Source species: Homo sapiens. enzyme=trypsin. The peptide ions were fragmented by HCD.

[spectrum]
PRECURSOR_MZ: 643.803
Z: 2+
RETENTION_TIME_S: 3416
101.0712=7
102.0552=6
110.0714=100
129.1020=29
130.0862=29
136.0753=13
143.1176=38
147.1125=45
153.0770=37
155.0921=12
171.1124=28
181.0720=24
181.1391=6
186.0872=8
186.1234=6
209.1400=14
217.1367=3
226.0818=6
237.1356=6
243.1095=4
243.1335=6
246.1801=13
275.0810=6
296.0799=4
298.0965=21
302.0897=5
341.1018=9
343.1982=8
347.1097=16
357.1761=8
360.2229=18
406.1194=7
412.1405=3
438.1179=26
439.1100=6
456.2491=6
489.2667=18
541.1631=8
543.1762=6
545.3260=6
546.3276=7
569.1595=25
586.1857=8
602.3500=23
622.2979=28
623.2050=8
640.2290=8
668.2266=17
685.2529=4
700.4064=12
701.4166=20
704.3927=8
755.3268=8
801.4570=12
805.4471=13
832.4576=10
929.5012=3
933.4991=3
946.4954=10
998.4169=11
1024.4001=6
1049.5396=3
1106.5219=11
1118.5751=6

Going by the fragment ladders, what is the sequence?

Precursor (2+) at m/z 643.803: neutral mass 1285.591 Da.

The y ions, taken from the C-terminus, build up from water plus a proton (19.018):
y1 147.1125: +128.0947 = K
y2 246.1801: +99.0676 = V
y3 360.2229: +114.0428 = N
y4 489.2667: +129.0438 = E
y5 602.3500: +113.0833 = L/I
y6 701.4166: +99.0666 = V
y7 832.4576: +131.0410 = M
y8 946.4954: +114.0378 = N
y9 1106.5219: +160.0265 = C(+57.02)
Remaining mass between the last y ion and MH+: 180.08 = H with the terminal +43.01

b ions in order from the N-terminus, measured from a proton (1.007):
b1 181.0720: +180.0647 = H with the terminal +43.01
b2 341.1018: +160.0298 = C(+57.02)
b4 586.1857: +245.0839 = possibly M + N (order not shown)
b5 685.2529: +99.0672 = V

Result: [Carbamyl]-HC[Carbamidomethyl]NMVLENVK, 1285.591 Da (calculated). The steps do not tell L from I, so the letters chosen there are not shown by the ladders.

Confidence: almost certain
Fragment annotation: [(110.0714, "immonium H"), (147.1125, "y1"), (153.0770, "a1"), (130.0862, "y1-NH3"), (129.1020, "y1-H2O"), (438.1179, "b3-NH3"), (569.1595, "b4-NH3"), (181.0720, "b1"), (602.3500, "y5"), (701.4166, "y6"), (360.2229, "y3"), (489.2667, "y4"), (668.2266, "b5-NH3"), (246.1801, "y2"), (1106.5219, "y9"), (946.4954, "y8"), (832.4576, "y7"), (341.1018, "b2"), (343.1982, "y3-NH3"), (357.1761, "internal LEN"), (586.1857, "b4"), (406.1194, "internal C[Carbamidomethyl]NM"), (275.0810, "internal C[Carbamidomethyl]N"), (243.1335, "internal LE"), (102.0552, "immonium E"), (1024.4001, "b8-NH3"), (685.2529, "b5")]